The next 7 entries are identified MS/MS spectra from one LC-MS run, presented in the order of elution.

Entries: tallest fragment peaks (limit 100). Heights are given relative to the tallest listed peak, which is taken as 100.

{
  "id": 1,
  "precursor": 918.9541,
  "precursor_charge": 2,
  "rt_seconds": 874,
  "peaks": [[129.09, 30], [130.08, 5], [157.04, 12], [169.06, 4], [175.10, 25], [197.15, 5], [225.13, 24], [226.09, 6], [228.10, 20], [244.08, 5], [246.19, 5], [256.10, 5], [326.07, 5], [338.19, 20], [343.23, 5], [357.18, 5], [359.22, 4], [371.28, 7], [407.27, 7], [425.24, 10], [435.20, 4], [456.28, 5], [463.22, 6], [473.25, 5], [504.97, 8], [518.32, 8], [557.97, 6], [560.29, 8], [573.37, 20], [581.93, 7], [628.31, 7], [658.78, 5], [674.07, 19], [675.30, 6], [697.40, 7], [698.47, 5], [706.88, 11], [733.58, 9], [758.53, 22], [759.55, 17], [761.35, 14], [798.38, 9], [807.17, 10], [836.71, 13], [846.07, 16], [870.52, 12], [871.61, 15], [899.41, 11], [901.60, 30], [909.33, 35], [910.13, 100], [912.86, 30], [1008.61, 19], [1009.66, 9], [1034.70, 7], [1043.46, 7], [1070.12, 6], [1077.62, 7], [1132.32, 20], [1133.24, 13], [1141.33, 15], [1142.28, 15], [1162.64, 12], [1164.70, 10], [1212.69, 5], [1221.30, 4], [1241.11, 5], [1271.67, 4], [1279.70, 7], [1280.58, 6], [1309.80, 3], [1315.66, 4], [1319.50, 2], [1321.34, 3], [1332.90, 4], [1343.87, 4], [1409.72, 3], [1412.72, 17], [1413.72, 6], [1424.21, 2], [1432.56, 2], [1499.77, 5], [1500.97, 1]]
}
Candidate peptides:
* SHLSPSQTEHSQPFVR	0.99
Formula: C79H121N25O26; Protein match: Protein cordon-bleu (Cobl, Q5NBX1); Protein positions: 652-667
Peak assignments:
157.04,y1-18
175.10,y1
197.15,a2
225.13,b2
256.10,y2-18
338.19,b3
407.27,b4-18
425.24,b4
518.32,y4
628.31,y5-18
706.88,y12(2+)
733.58,y6
807.17,y14(2+)
870.52,y7
910.13,precursor-18(2+)
1315.66,y11
1319.50,b12
1412.72,y12
1413.72,y12 iso1
1499.77,y13

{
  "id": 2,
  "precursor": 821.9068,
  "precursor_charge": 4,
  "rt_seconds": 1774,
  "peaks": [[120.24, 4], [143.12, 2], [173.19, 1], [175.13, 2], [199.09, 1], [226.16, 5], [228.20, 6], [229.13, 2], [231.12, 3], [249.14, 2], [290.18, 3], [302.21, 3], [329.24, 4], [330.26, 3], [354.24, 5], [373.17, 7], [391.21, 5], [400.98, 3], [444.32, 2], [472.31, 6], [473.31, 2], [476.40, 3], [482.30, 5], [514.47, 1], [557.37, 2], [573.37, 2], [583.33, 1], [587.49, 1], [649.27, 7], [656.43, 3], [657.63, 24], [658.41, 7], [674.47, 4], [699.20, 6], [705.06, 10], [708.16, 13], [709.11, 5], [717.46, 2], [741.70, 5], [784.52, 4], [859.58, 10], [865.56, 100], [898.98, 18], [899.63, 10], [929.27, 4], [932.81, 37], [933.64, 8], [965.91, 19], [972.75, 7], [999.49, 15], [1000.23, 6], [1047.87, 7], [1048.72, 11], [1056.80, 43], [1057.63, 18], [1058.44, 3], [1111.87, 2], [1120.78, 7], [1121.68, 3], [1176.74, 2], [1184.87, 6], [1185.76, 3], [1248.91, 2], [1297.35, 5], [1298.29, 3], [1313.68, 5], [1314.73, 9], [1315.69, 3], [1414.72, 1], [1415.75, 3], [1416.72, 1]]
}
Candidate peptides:
* AAFTVTTPQQQPASQEYGAHLEEERSRPR	0.99
Formula: C140H218N44O48; Protein match: Cordon-bleu (Cobl, B2RWU4); Protein positions: 886-914
Peak assignments:
120.24,immonium F
143.12,b2
175.13,y1
290.18,b3
373.17,b4-18
391.21,b4
472.31,b5-18
473.31,b5-18 iso1
573.37,b6-18
705.06,y18(3+)
859.58,y22-17(3+) or y22-18(3+)
898.98,y23(3+)
899.63,b9-18
932.81,y24(3+)
965.91,y25(3+)
972.75,y16(2+)
1056.80,y18(2+)
1120.78,y19(2+)
1184.87,y20(2+)
1297.35,y22(2+)

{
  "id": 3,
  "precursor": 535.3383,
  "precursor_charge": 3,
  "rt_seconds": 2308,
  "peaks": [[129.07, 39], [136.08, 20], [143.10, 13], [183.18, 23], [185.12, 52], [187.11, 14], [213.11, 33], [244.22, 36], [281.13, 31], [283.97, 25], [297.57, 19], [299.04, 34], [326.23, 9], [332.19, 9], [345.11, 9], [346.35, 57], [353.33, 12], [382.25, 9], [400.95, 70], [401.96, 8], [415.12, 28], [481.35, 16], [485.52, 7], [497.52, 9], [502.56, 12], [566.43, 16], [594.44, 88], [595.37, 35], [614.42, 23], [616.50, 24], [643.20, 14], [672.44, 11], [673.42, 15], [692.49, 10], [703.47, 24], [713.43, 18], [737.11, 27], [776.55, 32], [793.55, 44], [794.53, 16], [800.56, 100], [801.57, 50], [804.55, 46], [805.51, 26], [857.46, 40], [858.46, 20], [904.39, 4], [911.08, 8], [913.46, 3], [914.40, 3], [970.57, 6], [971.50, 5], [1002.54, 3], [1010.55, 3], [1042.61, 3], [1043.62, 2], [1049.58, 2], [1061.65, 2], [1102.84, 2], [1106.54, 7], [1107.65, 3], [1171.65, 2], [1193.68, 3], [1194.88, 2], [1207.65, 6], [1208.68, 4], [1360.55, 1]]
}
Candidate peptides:
* IRPNLPIPSTVLRK	0.99
Formula: C73H130N22O18; Protein match: Zinc finger protein 318 (Znf318, Q99PP2); Protein positions: 1373-1386
Peak assignments:
129.07,y1-18
346.35,b6(2+)
400.95,y7(2+)
481.35,b4
566.43,a5
594.44,b5
595.37,b5 iso1
616.50,y5
673.42,b6-18
703.47,y6
737.11,y13-18(2+)
800.56,y7
801.57,y7 iso1
804.55,b7
805.51,b7 iso1
970.57,b9-18
1010.55,y9
1061.65,a10
1171.65,b11-17

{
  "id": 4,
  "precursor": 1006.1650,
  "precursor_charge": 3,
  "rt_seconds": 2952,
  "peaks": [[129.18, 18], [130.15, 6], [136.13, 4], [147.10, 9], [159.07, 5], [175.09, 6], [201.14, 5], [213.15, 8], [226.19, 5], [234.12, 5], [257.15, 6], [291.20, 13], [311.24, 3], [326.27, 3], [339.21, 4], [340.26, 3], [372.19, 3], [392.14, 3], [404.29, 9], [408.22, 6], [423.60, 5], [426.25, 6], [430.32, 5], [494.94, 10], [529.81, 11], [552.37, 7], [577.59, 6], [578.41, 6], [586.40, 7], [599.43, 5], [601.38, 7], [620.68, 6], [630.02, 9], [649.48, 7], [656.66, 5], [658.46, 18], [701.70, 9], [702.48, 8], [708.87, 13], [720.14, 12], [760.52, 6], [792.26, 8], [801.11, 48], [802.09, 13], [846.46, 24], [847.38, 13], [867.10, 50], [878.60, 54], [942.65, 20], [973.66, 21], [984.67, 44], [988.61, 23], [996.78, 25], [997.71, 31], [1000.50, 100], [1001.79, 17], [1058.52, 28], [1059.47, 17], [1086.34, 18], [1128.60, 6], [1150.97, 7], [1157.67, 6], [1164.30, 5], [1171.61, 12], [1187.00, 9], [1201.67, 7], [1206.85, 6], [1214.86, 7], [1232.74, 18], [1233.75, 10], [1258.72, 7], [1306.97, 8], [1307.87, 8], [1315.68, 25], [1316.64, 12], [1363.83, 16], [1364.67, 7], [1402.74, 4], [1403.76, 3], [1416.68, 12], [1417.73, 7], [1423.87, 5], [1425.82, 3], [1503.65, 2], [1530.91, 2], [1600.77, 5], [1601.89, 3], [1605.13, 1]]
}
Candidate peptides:
* SRSLSNSNPDISGTPTSPDDEVRSIIGSK	0.99
Formula: C123H206N38O50; Protein match: Dedicator of cytokinesis protein 7 (Dock7, Q8R1A4); Protein positions: 894-922
Peak assignments:
129.18,y1-18
147.10,y1
226.19,b2-18
234.12,y2
291.20,y3
404.29,y4
426.25,b4-18
430.32,y8(2+)
494.94,y9(2+)
529.81,b10(2+)
552.37,y10(2+)
630.02,b12(2+)
658.46,b13(2+) or y12(2+)
708.87,b14(2+)
760.52,y7
801.11,y15(2+)
846.46,b8
847.38,b8 iso1
988.61,y9
1000.50,precursor-18(3+)
1058.52,b10
1059.47,b10 iso1
1086.34,y21(2+)
1171.61,b11
1187.00,y23(2+)
1201.67,y11-17
1258.72,b12
1315.68,y12 or b13
1363.83,b26(2+)
1402.74,y13
1403.76,y13 iso1
1416.68,b14
1417.73,b14 iso1
1503.65,y14
1600.77,y15
1601.89,y15 iso1

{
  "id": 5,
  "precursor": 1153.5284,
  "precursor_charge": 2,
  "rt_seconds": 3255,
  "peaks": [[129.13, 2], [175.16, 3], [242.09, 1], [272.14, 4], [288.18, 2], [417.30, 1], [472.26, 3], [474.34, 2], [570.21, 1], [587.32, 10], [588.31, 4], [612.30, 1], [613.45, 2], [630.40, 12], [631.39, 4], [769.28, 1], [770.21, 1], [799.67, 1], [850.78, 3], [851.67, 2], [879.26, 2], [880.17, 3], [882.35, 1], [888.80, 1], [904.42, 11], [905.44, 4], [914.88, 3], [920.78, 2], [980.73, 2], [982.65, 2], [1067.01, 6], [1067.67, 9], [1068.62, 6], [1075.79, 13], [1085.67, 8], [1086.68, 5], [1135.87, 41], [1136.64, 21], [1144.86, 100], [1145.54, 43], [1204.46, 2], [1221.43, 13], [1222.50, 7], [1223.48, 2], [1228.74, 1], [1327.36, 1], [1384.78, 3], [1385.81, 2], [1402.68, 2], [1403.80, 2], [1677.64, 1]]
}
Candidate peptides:
* RDAEDAMDAMDGAVLDGRELR	0.99
Formula: C91H152N30O36S2; Protein match: Serine/arginine-rich splicing factor 2 (Srsf2, Q62093); Protein positions: 66-86
Peak assignments:
129.13,a1
175.16,y1
272.14,b2
288.18,y2
417.30,y3
472.26,b4
570.21,b5-17
587.32,b5
588.31,b5 iso1
630.40,y5
631.39,y5 iso1
904.42,b8
905.44,b8 iso1
1067.67,y10-18
1075.79,y20(2+)
1085.67,y10
1086.68,y10 iso1
1144.86,precursor-18(2+)
1204.46,b11-17
1221.43,b11
1222.50,b11 iso1
1384.78,y13-18
1402.68,y13
1403.80,y13 iso1

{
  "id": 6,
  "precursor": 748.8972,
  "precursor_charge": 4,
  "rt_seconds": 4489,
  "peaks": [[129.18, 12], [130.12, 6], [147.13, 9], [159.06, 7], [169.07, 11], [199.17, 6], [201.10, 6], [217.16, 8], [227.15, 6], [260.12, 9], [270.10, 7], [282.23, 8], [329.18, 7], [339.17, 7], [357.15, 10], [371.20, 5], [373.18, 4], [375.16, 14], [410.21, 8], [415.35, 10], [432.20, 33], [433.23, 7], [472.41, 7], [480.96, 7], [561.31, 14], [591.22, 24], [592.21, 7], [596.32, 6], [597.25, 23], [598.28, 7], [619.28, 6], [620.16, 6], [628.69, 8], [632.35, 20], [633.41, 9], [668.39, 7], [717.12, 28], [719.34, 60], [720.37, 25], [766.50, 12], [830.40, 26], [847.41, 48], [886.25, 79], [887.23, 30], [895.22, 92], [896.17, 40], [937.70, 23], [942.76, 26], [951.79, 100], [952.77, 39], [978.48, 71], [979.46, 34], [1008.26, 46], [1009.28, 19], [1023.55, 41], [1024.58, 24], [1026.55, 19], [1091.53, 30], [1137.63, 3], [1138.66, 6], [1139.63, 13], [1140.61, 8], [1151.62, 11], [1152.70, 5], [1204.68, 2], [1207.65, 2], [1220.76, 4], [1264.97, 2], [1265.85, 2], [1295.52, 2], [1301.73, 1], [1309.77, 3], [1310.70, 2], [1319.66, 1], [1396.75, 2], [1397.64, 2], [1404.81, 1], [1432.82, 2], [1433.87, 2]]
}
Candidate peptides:
* MPSRPELLVKPALPDGSLLMQSAEGPMK	0.99
Formula: C131H222N34O39S3
Peak assignments:
129.18,y1-18
147.13,y1
201.10,a2
260.12,y2-18
357.15,y3-18
375.16,y3
432.20,y4
433.23,y4 iso1
561.31,y5
597.25,b17(3+)
632.35,y6
633.41,y6 iso1
717.12,b13(2+)
719.34,y7
720.37,y7 iso1
830.40,y8-17
847.41,y8
886.25,b17-18(2+)
895.22,b17(2+)
942.76,b18-18(2+)
951.79,b18(2+)
978.48,y9
979.46,y9 iso1
1008.26,b19(2+)
1023.55,b9
1024.58,b9 iso1
1091.53,y10
1137.63,b21(2+)
1151.62,b10
1152.70,b10 iso1
1204.68,y11
1207.65,b23-18(2+)
1220.76,a11
1301.73,b12-18
1309.77,b25(2+)
1432.82,b13
1433.87,b13 iso1

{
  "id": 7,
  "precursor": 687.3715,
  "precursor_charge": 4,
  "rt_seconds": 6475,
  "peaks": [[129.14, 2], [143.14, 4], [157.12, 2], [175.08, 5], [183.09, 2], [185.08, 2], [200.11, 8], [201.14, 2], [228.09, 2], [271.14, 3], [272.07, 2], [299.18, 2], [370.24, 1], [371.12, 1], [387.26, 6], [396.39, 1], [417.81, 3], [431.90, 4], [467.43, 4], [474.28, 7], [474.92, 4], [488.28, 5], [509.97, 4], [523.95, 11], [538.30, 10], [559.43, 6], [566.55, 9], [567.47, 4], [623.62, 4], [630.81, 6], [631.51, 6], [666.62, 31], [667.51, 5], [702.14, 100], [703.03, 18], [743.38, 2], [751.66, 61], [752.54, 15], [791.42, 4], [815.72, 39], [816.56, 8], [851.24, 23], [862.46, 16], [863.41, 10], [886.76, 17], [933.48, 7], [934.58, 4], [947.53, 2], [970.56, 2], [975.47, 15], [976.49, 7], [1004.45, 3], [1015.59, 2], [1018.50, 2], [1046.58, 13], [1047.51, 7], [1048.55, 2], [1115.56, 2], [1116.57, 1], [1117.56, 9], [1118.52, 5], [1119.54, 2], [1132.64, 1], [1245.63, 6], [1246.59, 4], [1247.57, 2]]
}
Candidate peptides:
* LENRYDALAAQVAAEVQFVRDLVR	0.99
Formula: C121H196N36O37; Protein match: Death-associated protein kinase 3 (Dapk3, O54784); Protein positions: 411-434
Peak assignments:
175.08,y1
387.26,y3
431.90,b7(2+)
488.28,b8(2+)
523.95,b9(2+)
559.43,b10(2+)
566.55,y9(2+)
666.62,y11(2+)
702.14,y12(2+)
751.66,y13(2+)
791.42,b6
815.72,y14(2+)
851.24,y15(2+)
862.46,b7
863.41,b7 iso1
886.76,y16(2+)
947.53,a8
975.47,b8
976.49,b8 iso1
1015.59,y8-17
1046.58,b9
1047.51,b9 iso1
1117.56,b10 or y20(2+)
1245.63,b11
1246.59,b11 iso1

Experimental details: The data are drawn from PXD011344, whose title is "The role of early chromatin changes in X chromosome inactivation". This one is from Mus musculus. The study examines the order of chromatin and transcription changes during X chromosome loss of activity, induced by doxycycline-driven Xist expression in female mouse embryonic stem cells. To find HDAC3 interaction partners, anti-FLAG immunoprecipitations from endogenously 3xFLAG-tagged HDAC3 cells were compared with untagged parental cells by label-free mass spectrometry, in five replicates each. The peptides result from digestion with trypsin. Fragmentation: HCD; instrument: Orbitrap Fusion. Fragment m/z values are accurate only to about 0.5.